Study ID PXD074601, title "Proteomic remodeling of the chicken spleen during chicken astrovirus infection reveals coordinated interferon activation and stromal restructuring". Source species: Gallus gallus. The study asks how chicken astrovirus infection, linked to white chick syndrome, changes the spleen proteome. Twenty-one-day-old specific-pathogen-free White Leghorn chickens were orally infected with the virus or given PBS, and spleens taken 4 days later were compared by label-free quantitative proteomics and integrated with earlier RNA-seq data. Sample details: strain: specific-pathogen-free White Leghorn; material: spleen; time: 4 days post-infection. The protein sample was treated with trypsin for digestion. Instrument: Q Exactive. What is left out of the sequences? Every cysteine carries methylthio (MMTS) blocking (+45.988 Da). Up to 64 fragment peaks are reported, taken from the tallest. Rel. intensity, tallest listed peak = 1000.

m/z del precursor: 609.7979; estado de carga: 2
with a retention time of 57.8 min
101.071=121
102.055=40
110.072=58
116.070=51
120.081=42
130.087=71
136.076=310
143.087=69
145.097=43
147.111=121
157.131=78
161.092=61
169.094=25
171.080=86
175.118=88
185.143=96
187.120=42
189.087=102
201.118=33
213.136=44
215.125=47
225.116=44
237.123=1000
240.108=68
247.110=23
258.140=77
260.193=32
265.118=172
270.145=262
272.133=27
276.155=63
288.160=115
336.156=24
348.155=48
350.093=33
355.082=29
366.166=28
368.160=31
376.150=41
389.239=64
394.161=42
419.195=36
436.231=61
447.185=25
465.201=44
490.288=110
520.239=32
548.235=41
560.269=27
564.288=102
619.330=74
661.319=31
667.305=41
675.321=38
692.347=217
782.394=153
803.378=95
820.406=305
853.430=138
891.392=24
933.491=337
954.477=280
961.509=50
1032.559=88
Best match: TYTAYETLEK - firm
Modified residues: none; Mass error: -0.3 ppm; Matched intensity: 46%; Cleavages seen: 8 of 9; Residues whose order the peaks leave open: T1-Y2
Ion assignments:
101.071=121 [unassigned]
102.055=40 [imm E]
110.072=58 [unassigned]
116.070=51 [unassigned]
120.081=42 [unassigned]
130.087=71 [y1-NH3]
136.076=310 [imm Y]
143.087=69 [unassigned]
145.097=43 [unassigned]
147.111=121 [y1]
157.131=78 [unassigned]
161.092=61 [unassigned]
169.094=25 [unassigned]
171.080=86 [unassigned]
175.118=88 [unassigned]
185.143=96 [unassigned]
187.120=42 [unassigned]
189.087=102 [unassigned]
201.118=33 [unassigned]
213.136=44 [unassigned]
215.125=47 [unassigned]
225.116=44 [unassigned]
237.123=1000 [a2]
240.108=68 [unassigned]
247.110=23 [b2-H2O]
258.140=77 [unassigned]
260.193=32 [unassigned]
265.118=172 [b2]
270.145=262 [unassigned]
272.133=27 [unassigned]
276.155=63 [y2]
288.160=115 [unassigned]
336.156=24 [int YTA]
348.155=48 [b3-H2O]
350.093=33 [unassigned]
355.082=29 [unassigned]
366.166=28 [b3]
368.160=31 [unassigned]
376.150=41 [int YET-H2O]
389.239=64 [y3]
394.161=42 [int YET]
419.195=36 [b4-H2O]
436.231=61 [unassigned]
447.185=25 [unassigned]
465.201=44 [int TAYE]
490.288=110 [y4]
520.239=32 [unassigned]
548.235=41 [unassigned]
560.269=27 [unassigned]
564.288=102 [unassigned]
619.330=74 [y5]
661.319=31 [unassigned]
667.305=41 [unassigned]
675.321=38 [unassigned]
692.347=217 [unassigned]
782.394=153 [y6]
803.378=95 [unassigned]
820.406=305 [unassigned]
853.430=138 [y7]
891.392=24 [unassigned]
933.491=337 [unassigned]
954.477=280 [y8]
961.509=50 [unassigned]
1032.559=88 [unassigned]